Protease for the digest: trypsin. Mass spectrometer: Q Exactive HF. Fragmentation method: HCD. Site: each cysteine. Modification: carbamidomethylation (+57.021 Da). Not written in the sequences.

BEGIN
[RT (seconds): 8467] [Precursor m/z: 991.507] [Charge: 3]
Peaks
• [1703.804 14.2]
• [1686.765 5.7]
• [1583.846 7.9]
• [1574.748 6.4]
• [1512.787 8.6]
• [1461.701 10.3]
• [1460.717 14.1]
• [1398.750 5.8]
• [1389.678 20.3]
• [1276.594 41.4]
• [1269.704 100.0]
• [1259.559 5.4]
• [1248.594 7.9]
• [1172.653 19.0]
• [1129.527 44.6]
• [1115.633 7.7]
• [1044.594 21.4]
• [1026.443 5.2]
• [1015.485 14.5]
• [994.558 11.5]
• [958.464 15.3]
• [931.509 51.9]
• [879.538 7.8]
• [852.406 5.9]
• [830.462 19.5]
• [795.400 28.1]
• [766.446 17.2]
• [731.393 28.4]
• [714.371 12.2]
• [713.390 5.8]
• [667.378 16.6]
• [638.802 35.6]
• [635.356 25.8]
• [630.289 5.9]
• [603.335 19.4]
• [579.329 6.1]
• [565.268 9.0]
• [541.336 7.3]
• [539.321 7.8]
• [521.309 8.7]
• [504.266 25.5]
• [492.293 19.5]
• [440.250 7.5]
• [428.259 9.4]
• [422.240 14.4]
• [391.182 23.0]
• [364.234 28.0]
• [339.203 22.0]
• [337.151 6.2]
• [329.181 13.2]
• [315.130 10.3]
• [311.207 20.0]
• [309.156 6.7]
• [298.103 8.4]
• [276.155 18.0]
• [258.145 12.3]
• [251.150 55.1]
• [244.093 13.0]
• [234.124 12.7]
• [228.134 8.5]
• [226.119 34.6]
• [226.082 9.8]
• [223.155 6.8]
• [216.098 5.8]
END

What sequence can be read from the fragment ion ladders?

Since the precursor at m/z 991.507 has charge 3+, its neutral mass is 2971.499 Da.

y series | from C-terminus | start H2O + H+ (19.018):
y2 276.155: +257.137 = possibly E + K, or R + T (order not shown)
y3 391.182: +115.027 = D
y4 504.266: +113.084 = L/I
y5 603.335: +99.069 = V
y6 731.393: +128.058 = Q
y7 830.462: +99.069 = V
y8 931.509: +101.047 = T
y9 1044.594: +113.085 = L/I
y10 1115.633: +71.039 = A
y11 1172.653: +57.020 = G
y12 1269.704: +97.051 = P
y13 1398.750: +129.046 = E
y14 1512.787: +114.037 = N
From the last y ion to the intact peptide (MH+): 1459.72 = an unresolved gap

b ladder (N-terminus first), start = proton (1.007):
b2 251.150: +250.143 = possibly H + L/I (order not shown)
b3 364.234: +113.084 = L/I
b4 492.293: +128.059 = Q
b5 579.329: +87.036 = S
b7 795.400: +216.071 = possibly D + T, or E + S (order not shown)
b8 958.464: +163.064 = Y
b9 1015.485: +57.021 = G
b10 1129.527: +114.042 = N
b11 1276.594: +147.067 = F
b12 1389.678: +113.084 = L/I
b13 1460.717: +71.039 = A
b14 1574.748: +114.031 = N
b15 1703.804: +129.056 = E

The steps fix [250.143 Da]LQS[216.071 Da]YGNFLANEPGALTVQVLD[257.137 Da], where a mass stands for residues that they leave open. L = Leu or Ile.

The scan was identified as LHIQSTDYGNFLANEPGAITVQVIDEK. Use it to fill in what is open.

LH weighs 250.143, for the gap of 250.143.
TD weighs 216.075, for the gap of 216.071.
EK weighs 257.138, for the gap of 257.137.
Whole peptide: calculated 2971.493 Da, measured 2971.499.

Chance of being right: 99%
Annotated peaks: 216.098 internal QS; 223.155 a2; 226.082 internal NE-H2O; 226.119 internal PGA; 228.134 internal VQ; 244.093 internal NE; 251.150 b2; 258.145 y2-H2O; 276.155 y2; 315.130 internal ANE; 329.181 internal IQS; 339.203 internal PGAI; 364.234 b3; 391.182 y3; 440.250 internal PGAIT; 492.293 b4; 504.266 y4; 539.321 internal PGAITV; 565.268 b10^2; 579.329 b5; 603.335 y5; 630.289 b11-NH3^2; 635.356 y12^2; 638.802 b11^2; 713.390 y6-H2O; 714.371 y6-NH3; 731.393 y6; 795.400 b7; 830.462 y7; 852.406 b15^2; 931.509 y8; 958.464 b8; 1015.485 b9; 1044.594 y9; 1115.633 y10; 1129.527 b10; 1172.653 y11; 1248.594 a11; 1259.559 b11-NH3; 1269.704 y12; 1276.594 b11; 1389.678 b12; 1398.750 y13; 1460.717 b13; 1512.787 y14; 1574.748 b14; 1686.765 b15-NH3; 1703.804 b15